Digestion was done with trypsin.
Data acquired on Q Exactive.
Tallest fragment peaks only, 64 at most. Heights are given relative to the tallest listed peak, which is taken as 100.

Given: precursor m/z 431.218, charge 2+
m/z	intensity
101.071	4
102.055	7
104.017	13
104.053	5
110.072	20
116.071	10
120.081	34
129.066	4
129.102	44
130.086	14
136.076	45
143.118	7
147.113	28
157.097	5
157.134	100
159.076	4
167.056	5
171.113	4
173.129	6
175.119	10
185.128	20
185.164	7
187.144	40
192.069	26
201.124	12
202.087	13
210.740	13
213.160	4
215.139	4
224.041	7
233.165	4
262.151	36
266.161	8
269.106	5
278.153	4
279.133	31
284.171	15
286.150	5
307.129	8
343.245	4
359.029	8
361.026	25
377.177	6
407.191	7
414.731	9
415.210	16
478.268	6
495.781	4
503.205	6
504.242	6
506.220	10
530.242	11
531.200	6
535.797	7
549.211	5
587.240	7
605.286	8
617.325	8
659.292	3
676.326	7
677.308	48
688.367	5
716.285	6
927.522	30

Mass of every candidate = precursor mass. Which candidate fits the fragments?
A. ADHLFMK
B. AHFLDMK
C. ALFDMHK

Answer: C (ALFDMHK). b and y ions with a match: 2 for A, 2 for B and 6 for C.

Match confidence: secure
Ions assigned: 104.05 (imm(M)), 110.07 (imm(H)), 120.08 (imm(F)), 129.10 (y1-H2O+), 130.09 (y1-NH3+), 147.11 (y1+), 157.13 (a2+), 185.13 (b2+), 266.16 (y2-H2O+), 284.17 (y2+), 415.21 (y3+), 530.24 (y4+), 531.20 (int FDMH), 659.29 (y5-H2O+), 677.31 (y5+)